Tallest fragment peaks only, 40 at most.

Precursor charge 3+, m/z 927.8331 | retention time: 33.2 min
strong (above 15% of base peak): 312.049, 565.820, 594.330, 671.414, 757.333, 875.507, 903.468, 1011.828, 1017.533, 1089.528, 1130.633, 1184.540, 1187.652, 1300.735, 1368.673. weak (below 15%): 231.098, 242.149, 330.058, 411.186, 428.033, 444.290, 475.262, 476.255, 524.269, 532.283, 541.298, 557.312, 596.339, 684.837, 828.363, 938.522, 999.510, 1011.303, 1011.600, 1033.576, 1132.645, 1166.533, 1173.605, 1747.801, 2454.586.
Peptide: QIGELPTSGEGDLAILGPGTGFGVAGLVR [fairly confident]
Calculated mass: 2780.4709 Da; Mass error: +2.4 ppm; Share of listed intensity explained: 55%; Taxon: Caulobacter vibrioides
Ion assignments: 444.290 -> y(4); 671.414 -> y(7) +GVA; 875.507 -> y(9) +GF; 1033.576 -> y(11) +GT; 1130.633 -> y(12) +P; 565.820 -> y(12)++; 1187.652 -> y(13) +G; 594.330 -> y(13)++; 1300.735 -> y(14) +L; 242.149 -> b(2) +QI; 541.298 -> b(5) +GEL; 1184.540 -> b(12); 1368.673 -> b(14) +LA; 411.186 -> b(4)-NH3; 524.269 -> b(5)-NH3; 1166.533 -> b(12)-H2O

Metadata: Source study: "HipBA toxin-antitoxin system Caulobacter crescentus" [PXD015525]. Organism of origin: Caulobacter vibrioides NA1000. The sample: strain: NA1000; material: cells; genotype: wild type; time: exponential phase; medium: PYE; extract: SCX fraction, IMAC phosphopeptide enrichment. Proteins were subjected to digestion with trypsin. Mass spectrometer: Q Exactive. Fragmentation method: HCD.